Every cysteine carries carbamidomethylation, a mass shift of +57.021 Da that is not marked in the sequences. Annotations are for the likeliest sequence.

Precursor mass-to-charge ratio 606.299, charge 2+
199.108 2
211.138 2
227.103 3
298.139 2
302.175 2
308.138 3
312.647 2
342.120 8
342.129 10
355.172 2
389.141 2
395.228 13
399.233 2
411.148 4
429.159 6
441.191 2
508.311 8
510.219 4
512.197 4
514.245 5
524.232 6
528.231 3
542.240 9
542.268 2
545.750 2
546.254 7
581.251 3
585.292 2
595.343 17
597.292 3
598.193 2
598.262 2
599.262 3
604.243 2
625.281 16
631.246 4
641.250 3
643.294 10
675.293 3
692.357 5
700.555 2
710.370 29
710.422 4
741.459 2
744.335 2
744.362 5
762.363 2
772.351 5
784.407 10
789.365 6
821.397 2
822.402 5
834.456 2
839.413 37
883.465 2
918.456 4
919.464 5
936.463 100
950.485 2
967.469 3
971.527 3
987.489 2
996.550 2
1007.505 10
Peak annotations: {"395.228": "y3", "508.311": "y4", "595.343": "y5", "710.370": "y6", "839.413": "y7", "936.463": "y8", "1007.505": "y9", "692.357": "y6-H2O", "821.397": "y7-H2O", "918.456": "y8-H2O", "355.172": "b4-H2O", "597.292": "parent-H2O²⁺", "199.108": "int(PE-CO)", "227.103": "int(PE)", "298.139": "int(APE)", "342.129": "int(PED)", "429.159": "int(PEDS)", "542.240": "int(PEDSL)", "643.294": "int(PEDSLT)"}
Best candidate: GFAPEDSLTFK
Conf.: confident
Alternative assignments: none
Cleavages seen: 7 of 10 | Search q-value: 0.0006 | Source protein: Uncharacterized protein LOC113047280 isoform X1 (LOC113047280, A0A6P6JZJ7)

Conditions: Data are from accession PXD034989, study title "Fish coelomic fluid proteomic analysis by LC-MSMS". Enzyme used for proteolysis: trypsin. Measurements were performed with timsTOF Pro as the instrument.